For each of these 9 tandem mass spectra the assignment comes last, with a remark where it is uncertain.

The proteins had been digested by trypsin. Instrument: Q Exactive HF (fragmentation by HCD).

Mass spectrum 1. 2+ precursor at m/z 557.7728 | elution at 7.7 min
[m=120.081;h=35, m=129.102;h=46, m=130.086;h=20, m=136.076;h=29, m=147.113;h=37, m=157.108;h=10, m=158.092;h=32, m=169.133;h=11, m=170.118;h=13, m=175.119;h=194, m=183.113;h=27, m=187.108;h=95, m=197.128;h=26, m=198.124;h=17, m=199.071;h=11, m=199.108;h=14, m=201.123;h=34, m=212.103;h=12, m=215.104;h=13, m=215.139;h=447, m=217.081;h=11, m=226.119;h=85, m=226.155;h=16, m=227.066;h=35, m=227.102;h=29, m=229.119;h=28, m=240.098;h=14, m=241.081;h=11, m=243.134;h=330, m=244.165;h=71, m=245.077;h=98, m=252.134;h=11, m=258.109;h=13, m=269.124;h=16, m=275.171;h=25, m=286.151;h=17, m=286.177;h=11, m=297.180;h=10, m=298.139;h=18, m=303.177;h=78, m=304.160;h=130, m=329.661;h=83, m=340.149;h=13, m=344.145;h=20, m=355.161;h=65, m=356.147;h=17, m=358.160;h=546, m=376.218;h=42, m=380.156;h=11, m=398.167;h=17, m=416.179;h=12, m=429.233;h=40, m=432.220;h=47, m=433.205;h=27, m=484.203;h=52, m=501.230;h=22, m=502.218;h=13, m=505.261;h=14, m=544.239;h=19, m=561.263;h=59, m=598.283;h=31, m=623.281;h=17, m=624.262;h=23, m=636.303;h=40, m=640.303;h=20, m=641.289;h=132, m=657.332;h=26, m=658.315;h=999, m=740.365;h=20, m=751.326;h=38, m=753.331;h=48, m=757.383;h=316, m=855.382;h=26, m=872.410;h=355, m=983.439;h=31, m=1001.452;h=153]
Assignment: IEDVPQEQ(+0.98)R
Chance of being right: 0.60
Competing matches: IEDVPQ(+0.98)EQR, 0.35
The site of the modification is ambiguous.
Neutral mass: 1113.531 Da
Peak labels (top candidate):
y1-H2O 157.108
y1-NH3 158.092
int. VP-CO 169.133
y1 175.119
int. DV-CO 187.108
int. VP 197.128
int. PQ-CO 198.124
int. DV 215.104
a2 215.139
int. ED-CO 217.081
int. PQ 226.119
int. ED-H2O 227.066
int. QE-H2O 240.098
b2 243.134
int. ED 245.077
int. QE 258.109
y2-H2O 286.151
y2 304.160
y5++ 329.661
b3-H2O 340.149
int. EDV 344.145
int. PQE 355.161
b3 358.160
y3-NH3 416.179
y3 433.205
int. PQEQ(+0.98) 484.203
y8++ 501.230
y4-NH3 544.239
y4 561.263
y5-H2O 640.303
y5-NH3 641.289
y5 658.315
y6 757.383
y7-NH3 855.382
y7 872.410
y8-H2O 983.439
y8 1001.452

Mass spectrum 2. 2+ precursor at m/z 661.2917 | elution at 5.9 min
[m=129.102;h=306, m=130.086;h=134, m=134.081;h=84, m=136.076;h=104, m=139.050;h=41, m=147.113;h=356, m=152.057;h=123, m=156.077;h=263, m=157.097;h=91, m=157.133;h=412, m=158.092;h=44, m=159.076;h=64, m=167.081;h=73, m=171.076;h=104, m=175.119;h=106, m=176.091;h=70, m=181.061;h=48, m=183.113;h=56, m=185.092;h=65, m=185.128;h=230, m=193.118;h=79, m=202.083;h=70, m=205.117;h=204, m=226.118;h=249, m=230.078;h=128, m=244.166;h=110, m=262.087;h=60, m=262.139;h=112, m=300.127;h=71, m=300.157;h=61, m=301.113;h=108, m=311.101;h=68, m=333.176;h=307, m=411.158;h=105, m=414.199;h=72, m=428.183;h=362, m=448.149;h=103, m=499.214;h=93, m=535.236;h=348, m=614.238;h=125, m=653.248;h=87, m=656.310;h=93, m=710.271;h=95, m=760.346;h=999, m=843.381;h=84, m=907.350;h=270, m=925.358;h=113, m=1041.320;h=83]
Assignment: IADNM(+15.99)PQSDADK picked at isotope +1
Chance of being right: 0.99
Cleavages seen: 8 of 11; Neutral mass: 1320.569 Da (M+1 peak)
Peak labels:
y1-H2O 129.102
y1-NH3 130.086
y1 147.113
a2 157.133
b2 185.128
int. DN-CO 202.083
int. PQ 226.118
int. DN 230.078
int. NM(+15.99) 262.087
y2 262.139
b3 300.157
int. ADN 301.113
y3 333.176
b4 414.199
int. ADNM(+15.99) 448.149
int. PQSDA 499.214
y5 535.236
int. PQSDAD 614.238
y7 760.346
y8-CH4SO 843.381

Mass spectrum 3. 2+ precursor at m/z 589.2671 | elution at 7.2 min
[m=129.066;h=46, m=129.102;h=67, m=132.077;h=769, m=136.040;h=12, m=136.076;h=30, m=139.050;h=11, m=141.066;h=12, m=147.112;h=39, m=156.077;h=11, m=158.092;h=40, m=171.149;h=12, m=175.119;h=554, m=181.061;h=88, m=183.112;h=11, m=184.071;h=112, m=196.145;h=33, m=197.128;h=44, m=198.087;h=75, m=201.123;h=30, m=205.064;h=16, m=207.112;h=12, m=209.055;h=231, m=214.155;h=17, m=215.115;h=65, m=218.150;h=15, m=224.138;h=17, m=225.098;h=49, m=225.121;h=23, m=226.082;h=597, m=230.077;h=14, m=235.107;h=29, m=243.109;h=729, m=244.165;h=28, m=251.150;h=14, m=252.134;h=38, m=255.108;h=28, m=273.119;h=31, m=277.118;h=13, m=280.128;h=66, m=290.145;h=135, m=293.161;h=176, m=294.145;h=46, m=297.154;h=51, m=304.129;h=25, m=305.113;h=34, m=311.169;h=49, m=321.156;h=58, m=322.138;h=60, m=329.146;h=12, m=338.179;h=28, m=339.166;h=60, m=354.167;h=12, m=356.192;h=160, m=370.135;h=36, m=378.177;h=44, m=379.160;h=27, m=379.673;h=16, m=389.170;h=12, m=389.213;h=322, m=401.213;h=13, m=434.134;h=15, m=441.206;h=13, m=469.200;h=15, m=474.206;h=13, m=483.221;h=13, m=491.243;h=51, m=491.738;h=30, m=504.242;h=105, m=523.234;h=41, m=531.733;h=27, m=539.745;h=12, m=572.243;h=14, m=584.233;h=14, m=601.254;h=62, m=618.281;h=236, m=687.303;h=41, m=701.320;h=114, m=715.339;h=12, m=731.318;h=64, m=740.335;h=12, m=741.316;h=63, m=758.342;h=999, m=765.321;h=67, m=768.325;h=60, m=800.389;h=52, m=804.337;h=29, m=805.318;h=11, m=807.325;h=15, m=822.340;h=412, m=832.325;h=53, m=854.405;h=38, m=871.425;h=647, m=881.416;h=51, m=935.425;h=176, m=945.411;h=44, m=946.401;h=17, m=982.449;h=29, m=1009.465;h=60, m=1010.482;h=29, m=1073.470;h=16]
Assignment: NQLGM(+15.99)NDVDR
Chance of being right: 0.99
Cleavages seen: 8 of 9; Neutral mass: 1176.520 Da; Specificity: one end was not made by the enzyme
Peak labels:
y1-NH3 158.092
y1 175.119
int. GM(+15.99) 205.064
a2 215.115
b2-H2O 225.098
b2-NH3 226.082
int. ND 230.077
b2 243.109
y2-NH3 273.119
y2 290.145
int. NDV 329.146
b3-H2O 338.179
b3-NH3 339.166
b3 356.192
y3 389.213
int. GM(+15.99)ND 434.134
y4 504.242
y9-H2O++ 523.234
y5-NH3 601.254
y5 618.281
y6-CH4SO 701.320
y7-CH4SO 758.342
y6 765.321
y7-H2O 804.337
y7-NH3 805.318
y7 822.340
y8-CH4SO 871.425
y8 935.425

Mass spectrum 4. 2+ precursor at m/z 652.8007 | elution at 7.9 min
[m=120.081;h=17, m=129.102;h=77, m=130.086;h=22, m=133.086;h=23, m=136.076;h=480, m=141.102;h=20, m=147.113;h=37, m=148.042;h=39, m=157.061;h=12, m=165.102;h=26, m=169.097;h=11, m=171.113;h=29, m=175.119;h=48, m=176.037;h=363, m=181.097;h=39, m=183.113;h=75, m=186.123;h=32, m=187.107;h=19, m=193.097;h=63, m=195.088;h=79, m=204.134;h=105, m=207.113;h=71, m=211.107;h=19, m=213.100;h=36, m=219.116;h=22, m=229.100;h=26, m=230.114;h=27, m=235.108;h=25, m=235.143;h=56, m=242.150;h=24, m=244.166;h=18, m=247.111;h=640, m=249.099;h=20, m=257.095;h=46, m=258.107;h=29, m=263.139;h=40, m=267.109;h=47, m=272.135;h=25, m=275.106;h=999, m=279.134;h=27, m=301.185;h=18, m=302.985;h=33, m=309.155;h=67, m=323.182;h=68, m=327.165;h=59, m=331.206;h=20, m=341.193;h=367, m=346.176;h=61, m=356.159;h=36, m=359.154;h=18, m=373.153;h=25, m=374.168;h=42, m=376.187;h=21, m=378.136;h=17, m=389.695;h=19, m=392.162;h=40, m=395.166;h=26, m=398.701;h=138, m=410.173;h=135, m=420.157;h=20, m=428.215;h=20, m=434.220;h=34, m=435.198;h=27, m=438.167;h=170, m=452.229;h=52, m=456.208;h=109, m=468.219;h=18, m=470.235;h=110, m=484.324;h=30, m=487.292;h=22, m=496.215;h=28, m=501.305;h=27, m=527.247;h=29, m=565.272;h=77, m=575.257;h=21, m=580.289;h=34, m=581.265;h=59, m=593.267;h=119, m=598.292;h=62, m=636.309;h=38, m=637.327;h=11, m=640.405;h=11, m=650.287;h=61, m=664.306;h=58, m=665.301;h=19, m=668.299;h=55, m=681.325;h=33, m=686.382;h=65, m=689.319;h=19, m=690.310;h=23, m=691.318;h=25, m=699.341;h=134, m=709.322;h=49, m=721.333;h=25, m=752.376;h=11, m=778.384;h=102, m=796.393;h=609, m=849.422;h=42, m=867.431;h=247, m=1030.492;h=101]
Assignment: (+27.99)-M(+15.99)VYAPTQEHGK
Chance of being right: 0.90
Cleavages seen: 10 of 10; Neutral mass: 1303.587 Da
Peak labels:
y1-H2O 129.102
y1-NH3 130.086
imm Y 136.076
int. AP-CO 141.102
y1 147.113
a1 148.042
int. AP 169.097
b1 176.037
y2-H2O 186.123
y2-NH3 187.107
int. HG 195.088
y2 204.134
int. YA-CO 207.113
b2-CH4SO 211.107
int. TQ 230.114
int. YA 235.108
int. VY-CO 235.143
a2 247.111
int. EH-H2O 249.099
b2-H2O 257.095
int. QE 258.107
int. VY 263.139
int. EH 267.109
b2 275.106
int. PTQ-H2O 309.155
y3-H2O 323.182
int. PTQ 327.165
y3 341.193
int. TQE 359.154
b3-CH4SO 374.168
y7-H2O++ 389.695
int. QEH 395.166
y7++ 398.701
a3 410.173
b3-H2O 420.157
y8++ 434.220
b3 438.167
y4-H2O 452.229
int. PTQE 456.208
y4 470.235
int. TQEH 496.215
y5-H2O 580.289
y5-NH3 581.265
int. PTQEH 593.267
y5 598.292
int. PTQEHG 650.287
y6-H2O 681.325
y6 699.341
y7-H2O 778.384
y7 796.393
y8-H2O 849.422
y8 867.431
y9 1030.492

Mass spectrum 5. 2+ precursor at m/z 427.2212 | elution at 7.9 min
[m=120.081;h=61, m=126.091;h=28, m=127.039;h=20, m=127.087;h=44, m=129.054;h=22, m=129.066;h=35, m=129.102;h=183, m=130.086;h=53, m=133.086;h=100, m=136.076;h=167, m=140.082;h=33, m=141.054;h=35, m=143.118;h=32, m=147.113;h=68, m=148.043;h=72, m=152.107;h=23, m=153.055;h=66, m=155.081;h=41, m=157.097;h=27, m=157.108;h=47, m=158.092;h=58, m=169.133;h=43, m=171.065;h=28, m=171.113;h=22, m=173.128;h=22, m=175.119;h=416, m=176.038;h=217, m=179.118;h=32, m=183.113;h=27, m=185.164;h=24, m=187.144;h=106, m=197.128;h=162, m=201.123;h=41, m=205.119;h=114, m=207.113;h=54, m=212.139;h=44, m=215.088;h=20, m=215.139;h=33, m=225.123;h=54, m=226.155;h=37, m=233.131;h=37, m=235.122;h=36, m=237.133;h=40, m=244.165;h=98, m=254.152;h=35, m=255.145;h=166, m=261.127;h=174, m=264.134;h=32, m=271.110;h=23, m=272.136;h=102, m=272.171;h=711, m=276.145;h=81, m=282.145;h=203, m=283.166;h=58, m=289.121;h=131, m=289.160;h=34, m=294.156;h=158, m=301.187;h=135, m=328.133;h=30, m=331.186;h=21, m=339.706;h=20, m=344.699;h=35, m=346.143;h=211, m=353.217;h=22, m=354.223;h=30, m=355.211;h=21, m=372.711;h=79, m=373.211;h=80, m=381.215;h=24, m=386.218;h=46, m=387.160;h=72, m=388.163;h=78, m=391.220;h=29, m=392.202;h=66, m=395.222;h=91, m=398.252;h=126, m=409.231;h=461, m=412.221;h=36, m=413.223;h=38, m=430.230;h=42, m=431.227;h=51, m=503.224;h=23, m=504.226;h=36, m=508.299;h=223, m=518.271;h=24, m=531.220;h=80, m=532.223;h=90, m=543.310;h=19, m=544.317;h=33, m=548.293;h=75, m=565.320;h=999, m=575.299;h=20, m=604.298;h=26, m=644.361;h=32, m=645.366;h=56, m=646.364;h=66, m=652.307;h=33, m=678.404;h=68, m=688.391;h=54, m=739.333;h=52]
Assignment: (+27.99)-M(+15.99)IGVHPR
Chance of being right: 0.90
Cleavages seen: 6 of 6; Neutral mass: 852.428 Da
Peak labels:
int. GV-CO 129.102
int. IG-CO 143.118
a1 148.043
int. GV 157.097
y1-H2O 157.108
y1-NH3 158.092
int. IG 171.113
y1 175.119
b1 176.038
b2-CH4SO 225.123
int. VH 237.133
y2-NH3 255.145
a2 261.127
b2-H2O 271.110
y2 272.171
b3-CH4SO 282.145
y5++ 283.166
b2 289.121
int. GVH 294.156
b3-H2O 328.133
y6++ 339.706
b3 346.143
b4-CH4SO 381.215
y3-H2O 391.220
y3-NH3 392.202
parent-CH4SO++ 395.222
y3 409.231
y4 508.299
b5-CH4SO 518.271
y5-NH3 548.293
y5 565.320
y6 678.404

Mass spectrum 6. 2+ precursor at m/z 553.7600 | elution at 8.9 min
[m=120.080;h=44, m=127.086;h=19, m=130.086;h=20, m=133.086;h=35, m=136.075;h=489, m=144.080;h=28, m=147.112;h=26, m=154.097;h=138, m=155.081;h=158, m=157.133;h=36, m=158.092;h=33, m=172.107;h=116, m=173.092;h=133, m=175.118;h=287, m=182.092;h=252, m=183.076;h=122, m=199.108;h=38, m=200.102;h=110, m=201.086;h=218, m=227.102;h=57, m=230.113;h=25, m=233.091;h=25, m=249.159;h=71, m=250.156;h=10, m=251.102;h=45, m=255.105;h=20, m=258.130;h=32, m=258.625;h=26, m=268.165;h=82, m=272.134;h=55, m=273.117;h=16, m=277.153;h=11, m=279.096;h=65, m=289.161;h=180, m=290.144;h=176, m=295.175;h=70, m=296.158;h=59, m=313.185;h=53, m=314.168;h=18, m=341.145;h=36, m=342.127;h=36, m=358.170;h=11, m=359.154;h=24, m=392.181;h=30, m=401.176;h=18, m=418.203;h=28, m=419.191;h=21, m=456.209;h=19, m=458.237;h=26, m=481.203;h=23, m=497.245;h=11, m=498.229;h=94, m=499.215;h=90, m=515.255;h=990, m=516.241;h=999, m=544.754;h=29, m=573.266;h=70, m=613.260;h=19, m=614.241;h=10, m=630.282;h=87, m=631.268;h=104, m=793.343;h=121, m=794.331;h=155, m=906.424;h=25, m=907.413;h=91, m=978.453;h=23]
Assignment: QAIYDPEN(+0.98)R
Chance of being right: 0.90
Cleavages seen: 8 of 8; Neutral mass: 1105.505 Da
Peak labels:
imm Y 136.075
y1-NH3 158.092
a2 172.107
y1 175.118
b2-H2O 182.092
b2-NH3 183.076
int. PE-CO 199.108
b2 200.102
int. PE 227.102
int. IY-CO 249.159
int. YD-CO 251.102
y4++ 258.625
y2-H2O 272.134
y2-NH3 273.117
int. IY 277.153
int. YD 279.096
y2 290.144
b3-H2O 295.175
b3-NH3 296.158
b3 313.185
int. DPE 342.127
int. IYD 392.181
y3-H2O 401.176
y3 419.191
b4-H2O 458.237
y4-H2O 498.229
y4-NH3 499.215
y4 516.241
parent-H2O++ 544.754
b5-H2O 573.266
y5-H2O 613.260
y5-NH3 614.241
y5 631.268
y6 794.331
y7 907.413
y8 978.453

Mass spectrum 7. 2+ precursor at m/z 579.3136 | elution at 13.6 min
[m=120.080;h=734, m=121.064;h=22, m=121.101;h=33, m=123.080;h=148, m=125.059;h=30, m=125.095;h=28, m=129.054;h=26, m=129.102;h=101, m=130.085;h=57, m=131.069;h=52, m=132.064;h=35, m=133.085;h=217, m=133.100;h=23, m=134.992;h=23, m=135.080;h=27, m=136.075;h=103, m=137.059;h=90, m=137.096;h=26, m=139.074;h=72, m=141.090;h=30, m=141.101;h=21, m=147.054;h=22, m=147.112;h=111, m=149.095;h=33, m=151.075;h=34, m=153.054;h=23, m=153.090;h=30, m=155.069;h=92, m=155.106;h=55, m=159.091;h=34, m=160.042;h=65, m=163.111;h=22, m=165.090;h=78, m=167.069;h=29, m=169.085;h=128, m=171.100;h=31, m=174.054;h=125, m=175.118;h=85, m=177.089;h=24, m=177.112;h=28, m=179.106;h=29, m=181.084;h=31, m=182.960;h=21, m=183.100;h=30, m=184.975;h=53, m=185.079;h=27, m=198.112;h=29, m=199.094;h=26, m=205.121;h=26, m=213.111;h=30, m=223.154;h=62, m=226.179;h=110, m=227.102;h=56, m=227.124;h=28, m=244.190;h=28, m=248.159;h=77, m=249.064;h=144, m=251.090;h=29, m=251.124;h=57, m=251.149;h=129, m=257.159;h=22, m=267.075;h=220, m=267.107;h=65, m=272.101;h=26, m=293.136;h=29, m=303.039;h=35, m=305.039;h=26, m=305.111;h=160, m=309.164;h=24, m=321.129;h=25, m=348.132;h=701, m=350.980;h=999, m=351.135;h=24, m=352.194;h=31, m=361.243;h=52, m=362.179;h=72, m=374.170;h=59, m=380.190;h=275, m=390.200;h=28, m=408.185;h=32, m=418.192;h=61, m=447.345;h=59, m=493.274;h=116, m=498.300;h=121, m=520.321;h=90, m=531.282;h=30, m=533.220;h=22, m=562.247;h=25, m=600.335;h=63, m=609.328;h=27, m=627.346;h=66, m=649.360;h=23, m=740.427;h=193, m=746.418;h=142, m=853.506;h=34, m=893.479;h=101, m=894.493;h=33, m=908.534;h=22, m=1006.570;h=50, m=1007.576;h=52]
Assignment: (+27.99)-EFILEHLTK
Chance of being right: 0.85
Competing matches: other, 0.15
Cleavages seen: 7 of 8; Neutral mass: 1156.613 Da
Peak labels:
imm F 120.080
y1-H2O 129.102
y1-NH3 130.085
y1 147.112
y2 248.159
b2 305.111
int. HLT 352.194
y3 361.243
int. LEH-H2O 362.179
int. LEH 380.190
a3 390.200
b3 418.192
int. ILEH 493.274
y4 498.300
b4 531.282
y5-H2O 609.328
y5 627.346
y6 740.427
y7 853.506

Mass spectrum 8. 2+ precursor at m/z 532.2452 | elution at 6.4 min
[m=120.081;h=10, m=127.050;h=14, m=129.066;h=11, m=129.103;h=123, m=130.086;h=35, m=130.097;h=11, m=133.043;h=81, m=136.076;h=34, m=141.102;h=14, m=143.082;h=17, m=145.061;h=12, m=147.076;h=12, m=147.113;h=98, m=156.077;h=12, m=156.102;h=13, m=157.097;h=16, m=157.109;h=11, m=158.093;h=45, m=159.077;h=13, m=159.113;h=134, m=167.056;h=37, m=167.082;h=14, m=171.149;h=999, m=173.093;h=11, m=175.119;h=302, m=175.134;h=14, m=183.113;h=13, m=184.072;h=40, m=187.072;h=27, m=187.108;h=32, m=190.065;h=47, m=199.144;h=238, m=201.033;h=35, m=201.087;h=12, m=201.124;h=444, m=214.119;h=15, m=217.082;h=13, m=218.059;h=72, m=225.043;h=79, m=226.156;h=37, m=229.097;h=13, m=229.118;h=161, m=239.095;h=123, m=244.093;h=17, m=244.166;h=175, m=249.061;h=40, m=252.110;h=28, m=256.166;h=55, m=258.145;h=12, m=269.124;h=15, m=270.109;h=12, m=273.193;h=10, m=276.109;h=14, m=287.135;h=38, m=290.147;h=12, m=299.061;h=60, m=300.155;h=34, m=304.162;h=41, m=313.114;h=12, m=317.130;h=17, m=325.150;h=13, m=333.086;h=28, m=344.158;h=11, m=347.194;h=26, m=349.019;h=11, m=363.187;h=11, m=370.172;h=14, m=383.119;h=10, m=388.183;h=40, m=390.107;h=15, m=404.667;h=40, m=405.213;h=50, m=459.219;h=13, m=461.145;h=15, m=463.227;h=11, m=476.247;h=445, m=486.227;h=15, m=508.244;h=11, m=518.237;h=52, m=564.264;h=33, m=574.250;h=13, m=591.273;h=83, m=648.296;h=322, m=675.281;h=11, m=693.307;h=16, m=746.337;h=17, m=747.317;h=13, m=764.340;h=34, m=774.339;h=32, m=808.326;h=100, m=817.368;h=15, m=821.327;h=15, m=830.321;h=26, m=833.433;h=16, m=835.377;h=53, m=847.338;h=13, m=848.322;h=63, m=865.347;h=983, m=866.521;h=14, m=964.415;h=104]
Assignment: VVGC(+57.02)GDATER
Chance of being right: 0.99
Cleavages seen: 9 of 9; Neutral mass: 1062.476 Da; Specificity: one end was not made by the enzyme
Peak labels:
int. VG-CO 129.103
imm C(cam) 133.043
int. VG 157.097
y1-H2O 157.109
y1-NH3 158.093
int. DA-CO 159.077
a2 171.149
int. AT 173.093
y1 175.119
int. DA 187.072
int. GC(+57.02)-CO 190.065
b2 199.144
int. GC(+57.02) 218.059
int. GDA 244.093
b3 256.166
y2-NH3 287.135
y2 304.162
int. VGC(+57.02) 317.130
int. C(+57.02)GD 333.086
y3-NH3 388.183
int. GC(+57.02)GD 390.107
y7++ 404.667
y3 405.213
y4-NH3 459.219
y4 476.247
y5-NH3 574.250
y5 591.273
y6 648.296
y7 808.326
y8-H2O 847.338
y8-NH3 848.322
y8 865.347
y9 964.415

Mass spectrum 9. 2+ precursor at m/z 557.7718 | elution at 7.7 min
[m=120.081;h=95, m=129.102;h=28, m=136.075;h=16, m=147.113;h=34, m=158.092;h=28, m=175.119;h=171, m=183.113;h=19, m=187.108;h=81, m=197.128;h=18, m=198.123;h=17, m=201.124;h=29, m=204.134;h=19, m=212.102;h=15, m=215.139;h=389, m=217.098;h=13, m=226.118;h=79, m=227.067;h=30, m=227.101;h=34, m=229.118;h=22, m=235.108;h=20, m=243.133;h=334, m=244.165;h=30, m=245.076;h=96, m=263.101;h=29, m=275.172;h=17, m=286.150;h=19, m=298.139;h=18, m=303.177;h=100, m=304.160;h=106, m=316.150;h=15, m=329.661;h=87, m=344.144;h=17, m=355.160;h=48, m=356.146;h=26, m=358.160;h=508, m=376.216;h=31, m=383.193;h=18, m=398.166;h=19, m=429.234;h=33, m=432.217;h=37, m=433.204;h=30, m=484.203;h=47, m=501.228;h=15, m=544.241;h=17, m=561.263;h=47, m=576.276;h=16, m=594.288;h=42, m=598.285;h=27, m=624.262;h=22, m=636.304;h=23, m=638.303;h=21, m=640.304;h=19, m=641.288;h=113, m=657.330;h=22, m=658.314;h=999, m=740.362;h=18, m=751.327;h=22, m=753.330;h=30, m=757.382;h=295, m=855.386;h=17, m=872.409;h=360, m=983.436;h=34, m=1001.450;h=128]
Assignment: IEDVPQEQ(+0.98)R
Chance of being right: 0.55
Competing matches: IEDVPQ(+0.98)EQR, 0.40
The site of the modification is ambiguous.
Neutral mass: 1113.529 Da
Peak labels (top candidate):
y1-NH3 158.092
y1 175.119
int. VP 197.128
int. PQ-CO 198.123
a2 215.139
int. PQ 226.118
int. ED-H2O 227.067
b2 243.133
int. ED 245.076
y2-H2O 286.150
y2 304.160
y5++ 329.661
int. EDV 344.144
int. PQE 355.160
b3 358.160
y3 433.204
int. PQEQ(+0.98) 484.203
y8++ 501.228
y4-NH3 544.241
y4 561.263
y5-H2O 640.304
y5-NH3 641.288
y5 658.314
y6-NH3 740.362
y6 757.382
y7-NH3 855.386
y7 872.409
y8-H2O 983.436
y8 1001.450